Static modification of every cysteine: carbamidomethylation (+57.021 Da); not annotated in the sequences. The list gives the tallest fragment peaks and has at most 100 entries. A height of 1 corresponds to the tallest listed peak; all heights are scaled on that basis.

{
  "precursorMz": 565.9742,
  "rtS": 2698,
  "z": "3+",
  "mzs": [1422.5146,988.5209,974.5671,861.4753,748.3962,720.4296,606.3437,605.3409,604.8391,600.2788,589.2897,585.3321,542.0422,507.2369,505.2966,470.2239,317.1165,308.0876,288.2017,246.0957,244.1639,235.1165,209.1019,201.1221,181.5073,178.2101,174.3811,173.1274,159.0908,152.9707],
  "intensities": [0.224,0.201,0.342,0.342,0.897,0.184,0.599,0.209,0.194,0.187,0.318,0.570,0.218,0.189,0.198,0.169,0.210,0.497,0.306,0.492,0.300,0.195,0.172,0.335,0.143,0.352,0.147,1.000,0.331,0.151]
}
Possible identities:
  SLTGEPHLYLPAELR 90%
Error: +0.9 ppm; Explained intensity: 47%; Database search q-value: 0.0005; Taxon: Mycolicibacterium smegmatis
Fragment matches: 288.2017 [y2]; 585.3321 [y5]; 861.4753 [y7]; 974.5671 [y8]; 604.8391 [y10++]; 748.3962 [y13++]; 201.1221 [b2]; 470.2239 [b5-H2O]; 173.1274 [a2]; 235.1165 [internal PH]; 605.3409 [y10++ 13C]

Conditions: Sample organism: Mycolicibacterium smegmatis. FLAG pull-downs were used to find interaction partners of the essential transcription factor CarD and of ApeB in Mycobacterium smegmatis. Eluates from CarD-FLAG, ApeB-FLAG and untagged wild-type strains were analysed at exponential and stationary growth phase, one run each. Recorded for this sample: material: cells; genotype: CarD-FLAG; treatment: anhydrotetracycline induction; dose: 1 ng/mL anhydrotetracycline; time: stationary phase (24 h); medium: Middlebrook 7H9 with 0.2% glycerol and 0.05% Tween 80; extract: anti-FLAG immunoprecipitation eluate. Peptides were generated by digestion with trypsin. Mass spectrometer: Orbitrap Fusion Lumos. Fragmentation method: HCD.